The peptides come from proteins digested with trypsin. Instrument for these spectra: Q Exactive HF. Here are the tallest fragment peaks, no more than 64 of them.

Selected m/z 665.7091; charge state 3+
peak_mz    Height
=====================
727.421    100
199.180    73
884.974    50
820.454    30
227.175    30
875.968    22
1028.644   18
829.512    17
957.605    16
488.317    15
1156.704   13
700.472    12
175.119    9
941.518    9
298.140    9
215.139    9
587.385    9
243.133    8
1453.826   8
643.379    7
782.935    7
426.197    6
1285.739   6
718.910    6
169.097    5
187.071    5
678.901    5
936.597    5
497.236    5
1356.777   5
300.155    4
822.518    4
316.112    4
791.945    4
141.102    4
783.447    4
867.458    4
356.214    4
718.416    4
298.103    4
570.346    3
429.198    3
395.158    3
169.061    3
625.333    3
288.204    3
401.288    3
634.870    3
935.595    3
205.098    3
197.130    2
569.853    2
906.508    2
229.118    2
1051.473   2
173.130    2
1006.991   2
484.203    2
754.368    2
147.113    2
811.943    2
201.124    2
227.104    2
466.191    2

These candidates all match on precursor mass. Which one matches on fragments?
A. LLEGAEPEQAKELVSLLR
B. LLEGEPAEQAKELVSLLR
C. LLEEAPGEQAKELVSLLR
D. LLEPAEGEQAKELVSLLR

B - LLEGEPAEQAKELVSLLR.

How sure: 0.99
Peak assignments: 141.102: internal-PA-CO | 169.061: internal-EG-H2O | 169.097: internal-PA | 173.130: internal-SL-CO | 175.119: y1+ | 187.071: internal-EG | 199.180: a2+ | 201.124: internal-SL | 215.139: internal-LE-CO | 227.104: internal-EP | 227.175: b2+ | 243.133: internal-LE | 288.204: y2+ | 298.103: internal-EGE-H2O | 298.140: internal-EPA | 300.155: internal-LEG | 316.112: internal-EGE | 356.214: b3+ | 401.288: y3+ | 426.197: internal-PAEQ | 429.198: internal-LEGE | 488.317: y4+ | 497.236: internal-PAEQA | 569.853: y10-H2O++ | 570.346: y10-NH3++ | 587.385: y5+ | 625.333: internal-PAEQAK | 634.870: y11-NH3++ | 643.379: y11++ | 678.901: y12++ | 700.472: y6+ | 718.416: y13-H2O++ | 718.910: y13-NH3++ | 727.421: y13++ | 782.935: y14-H2O++ | 791.945: y14++ | 811.943: y15-NH3++ | 820.454: y15++ | 829.512: y7+ | 875.968: y16-H2O++ | 884.974: y16++ | 941.518: y17++ | 957.605: y8+ | 1028.644: y9+ | 1156.704: y10+ | 1285.739: y11+ | 1356.777: y12+ | 1453.826: y13+